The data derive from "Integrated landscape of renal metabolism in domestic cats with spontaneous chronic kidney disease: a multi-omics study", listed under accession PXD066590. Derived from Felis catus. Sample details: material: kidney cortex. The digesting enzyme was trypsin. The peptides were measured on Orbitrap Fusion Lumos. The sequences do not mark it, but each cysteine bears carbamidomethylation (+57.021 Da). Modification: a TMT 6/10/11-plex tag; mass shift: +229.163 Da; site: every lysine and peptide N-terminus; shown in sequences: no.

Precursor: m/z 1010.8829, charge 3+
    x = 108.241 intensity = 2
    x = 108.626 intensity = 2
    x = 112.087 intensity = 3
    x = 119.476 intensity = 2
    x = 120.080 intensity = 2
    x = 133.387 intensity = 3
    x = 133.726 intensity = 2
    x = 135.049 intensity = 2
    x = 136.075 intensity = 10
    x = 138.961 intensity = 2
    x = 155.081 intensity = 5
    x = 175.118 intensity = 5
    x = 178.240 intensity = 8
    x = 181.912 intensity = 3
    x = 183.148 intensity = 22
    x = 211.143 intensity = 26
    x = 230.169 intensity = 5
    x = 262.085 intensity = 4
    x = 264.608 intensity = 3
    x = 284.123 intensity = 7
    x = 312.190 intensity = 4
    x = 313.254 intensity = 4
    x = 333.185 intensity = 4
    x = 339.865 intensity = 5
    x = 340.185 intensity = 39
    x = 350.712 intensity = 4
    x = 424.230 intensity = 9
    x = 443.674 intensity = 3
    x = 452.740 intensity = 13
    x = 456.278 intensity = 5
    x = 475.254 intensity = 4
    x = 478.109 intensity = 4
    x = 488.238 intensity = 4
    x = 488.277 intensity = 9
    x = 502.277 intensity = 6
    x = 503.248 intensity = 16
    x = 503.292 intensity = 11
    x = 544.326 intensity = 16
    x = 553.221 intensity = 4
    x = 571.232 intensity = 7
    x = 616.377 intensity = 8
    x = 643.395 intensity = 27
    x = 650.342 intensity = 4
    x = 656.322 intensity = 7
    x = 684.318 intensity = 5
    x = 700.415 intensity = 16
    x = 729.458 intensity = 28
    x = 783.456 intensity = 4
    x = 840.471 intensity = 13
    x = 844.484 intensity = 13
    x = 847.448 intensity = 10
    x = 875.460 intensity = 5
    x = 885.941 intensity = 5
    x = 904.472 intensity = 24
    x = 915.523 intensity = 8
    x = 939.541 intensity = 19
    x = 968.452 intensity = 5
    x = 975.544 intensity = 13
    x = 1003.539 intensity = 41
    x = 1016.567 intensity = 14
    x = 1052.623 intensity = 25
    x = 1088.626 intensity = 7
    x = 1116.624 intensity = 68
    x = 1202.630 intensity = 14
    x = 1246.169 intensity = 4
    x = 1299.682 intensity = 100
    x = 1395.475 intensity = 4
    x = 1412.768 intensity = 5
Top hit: SNLVGM(+15.99)GVIPLEYLPGETADILGLTGR
P(correct): 99%
Also possible: none
Modified residues: oxidation on M6; Calculated monoisotopic mass: 3029.6310 Da; Explained intensity: 82%; Bonds covered: 18 of 26; Source protein: Iron-responsive element-binding protein 1 (ACO1, A0ABI7X6T6); Residues: 839-865; Species: Felis catus; Precursor neutral mass: 3029.627 Da
Explained peaks: 1299.68 -> y13 | 1116.62 -> b9 | 1003.54 -> b8 | 340.19 -> internal-PLE | 729.46 -> y7 | 643.40 -> b4 | 211.14 -> internal-IP | 1052.62 -> b9-CH4SO | 904.47 -> b7 | 183.15 -> internal-IP-CO | 939.54 -> b8-CH4SO | 544.33 -> b3 | 700.42 -> b5 | 503.25 -> internal-PLEY | 1016.57 -> y10 | 1202.63 -> y12 | 844.48 -> y8 | 975.54 -> a8 | 840.47 -> b7-CH4SO | 503.29 -> y5 | 136.08 -> imm(Y) | 847.45 -> b6 | 915.52 -> y9 | 616.38 -> y6 | 1088.63 -> a9 | 284.12 -> internal-PGE | 571.23 -> internal-PGETAD | 155.08 -> internal-PG | 1412.77 -> y14 | 175.12 -> y1 | 230.17 -> whole tag | 783.46 -> b6-CH4SO | 650.34 -> y13^2+ | 262.09 -> internal-GM(+15.99)G | 333.19 -> y3 | 112.09 -> imm(R-NH3)